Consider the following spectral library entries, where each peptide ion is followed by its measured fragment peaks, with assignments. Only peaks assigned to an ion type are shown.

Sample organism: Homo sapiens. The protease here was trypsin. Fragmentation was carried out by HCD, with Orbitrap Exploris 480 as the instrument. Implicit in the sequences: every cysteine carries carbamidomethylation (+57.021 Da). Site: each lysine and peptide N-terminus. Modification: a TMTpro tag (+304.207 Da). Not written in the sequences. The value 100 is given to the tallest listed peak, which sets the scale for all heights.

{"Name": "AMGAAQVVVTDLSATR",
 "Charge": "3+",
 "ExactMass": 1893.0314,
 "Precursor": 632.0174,
 "msms": [[143.081, 3, "internal-AA"], [158.092, 4, "y1-NH3"], [171.149, 12, "internal-VV-CO"], [173.128, 3, "internal-VT-CO"], [175.119, 17, "y1"], [183.113, 5, "internal-VT-H2O"], [199.144, 8, "internal-VV"], [200.103, 20, "internal-AQ"], [201.123, 4, "internal-VT"], [217.082, 3, "internal-TD"], [259.140, 7, "y2-NH3"], [276.166, 6, "y2"], [298.139, 4, "internal-VTD-H2O"], [305.214, 4, "cleaved tag"], [316.150, 4, "internal-VTD"], [330.179, 3, "y3-NH3"], [347.203, 4, "y3"], [348.256, 3, "a1"], [376.251, 14, "b1"], [417.211, 2, "y4-NH3"], [434.235, 10, "y4"], [507.292, 10, "b2"], [529.308, 3, "y5-H2O"], [547.320, 44, "y5"], [564.313, 44, "b3"], [607.355, 11, "a4"], [635.350, 100, "b4"], [662.346, 14, "y6"], [678.394, 4, "a5"], [706.387, 44, "b5"], [763.394, 36, "y7"], [806.451, 7, "a6"], [834.445, 47, "b6"], [844.451, 3, "y8-H2O"], [862.462, 41, "y8"], [933.514, 8, "b7"], [961.531, 33, "y9"], [1060.599, 10, "y10"]]}
Estimated confidence: secure, 99%

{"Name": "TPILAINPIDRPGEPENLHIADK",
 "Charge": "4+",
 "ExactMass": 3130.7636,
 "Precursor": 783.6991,
 "msms": [[110.071, 100, "imm H"], [157.133, 3, "internal-LA-CO"], [183.149, 9, "internal-PI-CO"], [185.128, 3, "internal-LA"], [211.144, 7, "internal-PI"], [223.155, 10, "internal-LH-CO"], [228.134, 2, "internal-IN"], [251.150, 8, "internal-LH"], [305.214, 8, "cleaved tag"], [324.228, 4, "internal-PIL"], [341.145, 4, "internal-PEN"], [378.267, 5, "a1"], [395.265, 6, "internal-PILA"], [406.262, 38, "b1"], [444.267, 6, "y5(2+)"], [451.320, 24, "y1"], [482.269, 3, "internal-PIDR"], [566.346, 17, "y2"], [588.404, 4, "a3"], [616.398, 29, "b3"], [637.384, 60, "y3"], [729.483, 17, "b4"], [750.468, 31, "y4"], [754.959, 2, "b11(2+)"], [800.520, 26, "b5"], [887.526, 7, "y5"], [890.491, 2, "y13(2+)"], [896.517, 8, "b14(2+)"], [913.604, 6, "b6"], [1009.565, 6, "b16(2+)"], [1027.647, 5, "b7"], [1053.074, 6, "y16(2+)"], [1058.078, 2, "b17-NH3(2+)"], [1066.587, 23, "b17(2+)"], [1123.129, 11, "b18(2+)"], [1202.151, 2, "y19(2+)"], [1352.808, 2, "b10"]]}
Estimated confidence: secure, 99%

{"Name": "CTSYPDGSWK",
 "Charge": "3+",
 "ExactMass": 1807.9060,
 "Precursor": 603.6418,
 "msms": [[136.076, 100, "imm Y"], [159.092, 48, "imm W"], [185.092, 18, "internal-PD-CO"], [213.087, 36, "internal-PD"], [270.108, 20, "internal-PDG"], [305.214, 22, "cleaved tag"], [310.690, 14, "y2-NH3(2+)"], [357.140, 7, "internal-PDGS"], [451.319, 85, "y1"], [465.245, 31, "b1"], [538.296, 7, "a2"], [548.282, 5, "b2-H2O"], [566.292, 22, "b2"], [625.330, 16, "a3"], [635.314, 45, "b3-H2O"], [637.398, 30, "y2"], [653.325, 59, "b3"], [724.431, 10, "y3"], [781.452, 18, "y4"], [788.392, 26, "a4"], [798.376, 10, "b4-H2O"], [816.388, 21, "b4"], [896.478, 11, "y5"], [993.532, 5, "y6"]]}
Estimated confidence: secure, 99%

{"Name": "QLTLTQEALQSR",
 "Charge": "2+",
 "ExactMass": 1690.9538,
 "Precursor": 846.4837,
 "msms": [[112.087, 10, "imm R-NH3"], [158.092, 17, "y1-NH3"], [175.119, 64, "y1"], [245.124, 13, "y2-NH3"], [262.151, 13, "y2"], [305.214, 36, "cleaved tag"], [359.156, 9, "internal-TQE"], [373.183, 12, "y3-NH3"], [390.209, 14, "y3"], [405.278, 29, "a1"], [430.193, 8, "internal-TQEA"], [433.273, 100, "b1"], [503.294, 13, "y4"], [518.362, 11, "a2"], [546.357, 35, "b2"], [574.331, 74, "y5"], [629.396, 10, "b3-H2O"], [647.405, 43, "b3"], [703.375, 11, "y6"], [760.493, 34, "b4"], [831.432, 11, "y7"], [837.976, 9, "precursor-NH3(2+)"], [843.526, 9, "b5-H2O"], [861.536, 23, "b5"], [932.479, 33, "y8"], [989.597, 8, "b6"], [1045.563, 26, "y9"], [1118.636, 17, "b7"], [1146.611, 44, "y10"], [1189.675, 13, "b8"], [1259.696, 43, "y11"]]}
Estimated confidence: secure, 99%

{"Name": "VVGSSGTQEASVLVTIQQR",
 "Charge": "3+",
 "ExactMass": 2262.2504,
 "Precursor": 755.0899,
 "msms": [[158.092, 15, "y1-NH3"], [175.119, 63, "y1"], [230.113, 18, "internal-TQ"], [258.108, 32, "internal-QE"], [305.214, 40, "cleaved tag"], [376.288, 15, "a1"], [404.283, 69, "b1"], [431.236, 22, "y3"], [503.351, 50, "b2"], [544.320, 25, "y4"], [560.372, 39, "b3"], [645.368, 76, "y5"], [647.405, 53, "b4"], [716.430, 16, "b5-H2O"], [734.436, 32, "b5"], [744.436, 89, "y6"], [791.460, 47, "b6"], [857.520, 100, "y7"], [874.495, 20, "b7-H2O"], [892.505, 50, "b7"], [921.481, 19, "y18-H2O(2+)"], [956.589, 26, "y8"], [1020.564, 18, "b8"], [1043.623, 52, "y9"], [1114.658, 30, "y10"], [1243.701, 19, "y11"], [1353.746, 27, "y12-H2O"]]}
Estimated confidence: secure, 99%